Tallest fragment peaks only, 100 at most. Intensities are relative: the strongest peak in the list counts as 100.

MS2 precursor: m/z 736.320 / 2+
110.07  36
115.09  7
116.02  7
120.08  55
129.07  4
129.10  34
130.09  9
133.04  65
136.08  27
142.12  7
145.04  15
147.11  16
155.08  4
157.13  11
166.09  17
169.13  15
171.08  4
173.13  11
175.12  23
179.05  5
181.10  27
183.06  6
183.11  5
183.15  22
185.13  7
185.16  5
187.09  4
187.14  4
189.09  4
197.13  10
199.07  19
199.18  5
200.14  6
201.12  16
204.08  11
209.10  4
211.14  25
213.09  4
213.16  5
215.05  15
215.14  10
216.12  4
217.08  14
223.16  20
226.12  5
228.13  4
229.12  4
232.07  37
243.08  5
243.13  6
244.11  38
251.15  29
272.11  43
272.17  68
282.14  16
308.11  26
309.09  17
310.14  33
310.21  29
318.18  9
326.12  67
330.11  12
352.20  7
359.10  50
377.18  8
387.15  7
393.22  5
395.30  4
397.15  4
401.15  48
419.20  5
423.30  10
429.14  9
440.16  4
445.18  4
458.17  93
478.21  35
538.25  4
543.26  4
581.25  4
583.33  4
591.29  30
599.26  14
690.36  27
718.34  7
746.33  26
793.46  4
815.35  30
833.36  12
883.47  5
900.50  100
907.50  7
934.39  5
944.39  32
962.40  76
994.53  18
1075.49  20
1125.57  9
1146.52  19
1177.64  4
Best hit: HITSC(+57.02)FSEIAC(+57.02)F
Posterior probability: 99%
Modifications: carbamidomethylation on C5 and carbamidomethylation on C11; Chemical formula: C64H94N16O20S2; Calculated mass: 1470.6272 Da; Bond coverage: 9 of 11; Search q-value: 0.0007
Peak identities: 110.07: imm H, 120.08: imm F, 133.04: imm C(cam), 166.09: y1, 223.16: a2, 251.15: b2, 308.11: y2-H2O, 326.12: y2, 352.20: b3, 397.15: y3, 538.25: b9++, 581.25: b5-H2O, 599.26: b5, 746.33: b6, 815.35: b7-H2O, 833.36: b7, 944.39: b8-H2O, 962.40: b8, 1075.49: b9, 1146.52: b10

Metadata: The study covers Spodoptera frugiperda and Trichoplusia ni. The sample: strain: Sf21; material: cells; extract: tryptic peptides, high pH reversed-phase prefractionated; method: MaxQuant Andromeda peak list, HCD FTMS. The proteins were cleaved with trypsin. Fragment m/z values are singly charged equivalents where a charge could be assigned, and as recorded otherwise.